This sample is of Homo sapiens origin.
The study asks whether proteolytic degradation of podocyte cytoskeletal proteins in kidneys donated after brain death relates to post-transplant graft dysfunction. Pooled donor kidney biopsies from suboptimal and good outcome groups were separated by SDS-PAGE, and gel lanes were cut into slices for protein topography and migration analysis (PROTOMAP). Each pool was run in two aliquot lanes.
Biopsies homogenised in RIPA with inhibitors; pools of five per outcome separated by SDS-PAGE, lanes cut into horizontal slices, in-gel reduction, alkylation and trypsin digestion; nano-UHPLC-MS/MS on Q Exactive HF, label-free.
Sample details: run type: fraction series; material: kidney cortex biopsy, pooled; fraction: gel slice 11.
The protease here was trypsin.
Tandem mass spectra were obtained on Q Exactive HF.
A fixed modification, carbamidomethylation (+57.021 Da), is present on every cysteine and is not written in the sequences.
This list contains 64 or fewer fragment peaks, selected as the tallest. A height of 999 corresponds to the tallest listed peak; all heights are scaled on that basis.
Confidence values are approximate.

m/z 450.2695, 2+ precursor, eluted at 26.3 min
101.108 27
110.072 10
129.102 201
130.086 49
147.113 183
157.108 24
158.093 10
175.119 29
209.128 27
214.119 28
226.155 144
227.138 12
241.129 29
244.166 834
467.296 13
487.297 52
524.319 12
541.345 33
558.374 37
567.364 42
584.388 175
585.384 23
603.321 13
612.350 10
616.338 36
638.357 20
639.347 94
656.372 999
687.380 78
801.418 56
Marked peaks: 147.11 -> y1, 244.17 -> y2, 541.35 -> b5, 656.37 -> b6, 129.10 -> y1-H2O, 130.09 -> y1-NH3, 226.16 -> y2-H2O, 227.14 -> y2-NH3, 241.13 -> b2-NH3, 467.30 -> b4-NH3, 524.32 -> b5-NH3, 638.36 -> b6-H2O, 639.35 -> b6-NH3, 101.11 -> K immonium
Sequence: RTLLGDPK - probable
Molecular formula: C39H70N12O12; Theoretical neutral mass: 898.5236 Da; Intensity explained: 80%; Backbone bonds with an ion: 3 of 7; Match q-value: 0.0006; Neutral mass: 898.524 Da
Looks chimeric with: VNAELQAR, charge 2, m/z 450.75; its peaks: 175.12 -> y1, 214.12 -> b2, 487.30 -> y4, 616.34 -> y5, 687.38 -> y6, 801.42 -> y7